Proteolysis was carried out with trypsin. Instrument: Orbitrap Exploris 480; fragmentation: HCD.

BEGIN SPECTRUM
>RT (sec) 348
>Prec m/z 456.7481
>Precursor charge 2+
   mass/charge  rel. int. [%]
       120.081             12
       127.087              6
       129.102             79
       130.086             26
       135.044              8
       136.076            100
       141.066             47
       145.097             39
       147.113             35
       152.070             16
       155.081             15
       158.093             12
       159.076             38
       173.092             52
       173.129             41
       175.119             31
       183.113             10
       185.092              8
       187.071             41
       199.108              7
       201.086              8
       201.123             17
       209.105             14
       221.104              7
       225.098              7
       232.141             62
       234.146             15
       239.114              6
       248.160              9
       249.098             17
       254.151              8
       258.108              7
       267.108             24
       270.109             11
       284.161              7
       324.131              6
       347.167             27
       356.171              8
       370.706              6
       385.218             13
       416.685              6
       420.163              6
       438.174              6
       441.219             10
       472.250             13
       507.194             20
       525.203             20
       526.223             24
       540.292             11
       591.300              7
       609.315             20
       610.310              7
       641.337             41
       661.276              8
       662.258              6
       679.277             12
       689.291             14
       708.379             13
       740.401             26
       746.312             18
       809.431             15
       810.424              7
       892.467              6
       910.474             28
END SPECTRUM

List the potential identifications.
TAVTVHER, very high, 99%

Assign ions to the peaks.
mz,ion
175.119,y1
441.219,y3
540.292,y4
641.337,y5
740.401,y6
370.706,y6++
173.092,b2
158.093,y1-NH3
155.081,b2-H2O
254.151,b3-H2O
145.097,a2
Another precursor seems to contribute: ADATVTTVHSHTK/3 at m/z 456.57, with y1 147.113, b2 187.071, y2 248.160, b3 258.108, y3 385.218, y4 472.250, y6 708.379, y7 809.431, y8 910.474